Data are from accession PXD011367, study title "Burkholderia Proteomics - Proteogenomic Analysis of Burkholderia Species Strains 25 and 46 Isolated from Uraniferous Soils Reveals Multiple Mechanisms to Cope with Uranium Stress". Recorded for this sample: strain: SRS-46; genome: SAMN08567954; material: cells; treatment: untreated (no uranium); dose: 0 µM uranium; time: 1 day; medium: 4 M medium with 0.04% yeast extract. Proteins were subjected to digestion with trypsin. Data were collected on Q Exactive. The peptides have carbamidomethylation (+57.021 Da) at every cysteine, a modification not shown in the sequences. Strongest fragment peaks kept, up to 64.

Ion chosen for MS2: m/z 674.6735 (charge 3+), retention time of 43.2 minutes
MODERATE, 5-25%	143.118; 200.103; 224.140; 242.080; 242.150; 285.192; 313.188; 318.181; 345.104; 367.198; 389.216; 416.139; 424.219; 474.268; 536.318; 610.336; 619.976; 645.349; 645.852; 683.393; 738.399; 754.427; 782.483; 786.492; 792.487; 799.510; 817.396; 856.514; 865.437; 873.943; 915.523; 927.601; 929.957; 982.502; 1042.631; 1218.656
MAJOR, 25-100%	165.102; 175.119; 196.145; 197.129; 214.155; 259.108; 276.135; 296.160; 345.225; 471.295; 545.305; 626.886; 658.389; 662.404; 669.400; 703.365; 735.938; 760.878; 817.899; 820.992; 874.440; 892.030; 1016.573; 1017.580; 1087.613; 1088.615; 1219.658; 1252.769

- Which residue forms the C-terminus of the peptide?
  That is arginine (R).

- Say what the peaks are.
  175.12 y1, 345.23 y3, 474.27 y4, 545.31 y5, 658.39 y6, 786.49 y7, 915.52 y8, 1016.57 y9, 1087.61 y10, 1218.66 y11, 645.35 y12++, 817.40 y15++, 873.94 y16++, 276.14 b2, 389.22 b3, 259.11 b2-NH3, 345.10 internal-NDD, 416.14 internal-NDDA, 1017.58 y9 isotope, 1088.62 y10 isotope

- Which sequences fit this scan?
  FQLNDDAMATEKLAEGIR
Reliability: 99%
Runners-up: nothing close
Likely co-fragmented peptide: QIAAGIFAPLDKSKLPNLK (3+, m/z 675.40): 242.15 b2, 313.19 b3, 471.30 y4, 799.51 y7, 927.60 y8, 1042.63 y9, 1252.77 y11